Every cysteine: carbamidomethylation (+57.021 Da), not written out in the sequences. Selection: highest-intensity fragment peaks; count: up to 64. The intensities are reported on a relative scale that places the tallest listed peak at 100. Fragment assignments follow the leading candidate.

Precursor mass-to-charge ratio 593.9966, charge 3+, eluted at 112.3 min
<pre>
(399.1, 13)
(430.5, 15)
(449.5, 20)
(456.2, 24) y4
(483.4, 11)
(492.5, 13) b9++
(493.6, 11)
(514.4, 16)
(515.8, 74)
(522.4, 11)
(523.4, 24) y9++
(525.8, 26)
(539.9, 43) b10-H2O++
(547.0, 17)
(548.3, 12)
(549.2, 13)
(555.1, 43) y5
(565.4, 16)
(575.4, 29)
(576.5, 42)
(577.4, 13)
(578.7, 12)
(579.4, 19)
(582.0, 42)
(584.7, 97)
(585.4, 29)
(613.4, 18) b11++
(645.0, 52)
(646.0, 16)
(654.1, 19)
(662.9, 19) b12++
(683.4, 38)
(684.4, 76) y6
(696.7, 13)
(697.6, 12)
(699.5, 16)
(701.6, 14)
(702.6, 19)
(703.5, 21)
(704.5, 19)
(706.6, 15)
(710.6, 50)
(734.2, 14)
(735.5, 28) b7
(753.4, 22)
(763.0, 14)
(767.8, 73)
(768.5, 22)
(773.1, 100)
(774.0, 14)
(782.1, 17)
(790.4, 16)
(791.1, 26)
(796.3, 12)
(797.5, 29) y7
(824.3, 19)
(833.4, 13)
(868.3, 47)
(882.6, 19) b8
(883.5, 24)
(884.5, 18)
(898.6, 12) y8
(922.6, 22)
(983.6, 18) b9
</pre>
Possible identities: {"IGLK[Label:13C(6)15N(2)]DSIFTIEVDGEK[Label:13C(6)15N(2)]": "favoured"}

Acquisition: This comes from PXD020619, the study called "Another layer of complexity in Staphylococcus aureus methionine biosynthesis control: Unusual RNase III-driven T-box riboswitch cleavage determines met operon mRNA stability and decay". Taxon: Staphylococcus aureus subsp. aureus str. Newman. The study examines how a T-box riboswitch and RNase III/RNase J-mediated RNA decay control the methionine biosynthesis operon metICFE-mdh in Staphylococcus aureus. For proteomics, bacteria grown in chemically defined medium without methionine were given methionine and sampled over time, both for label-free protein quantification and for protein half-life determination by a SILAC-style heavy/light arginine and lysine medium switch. Protein digestion was performed with trypsin. The peptide ions were fragmented by CID. MS2 resolution: low (0.5 m/z tolerance).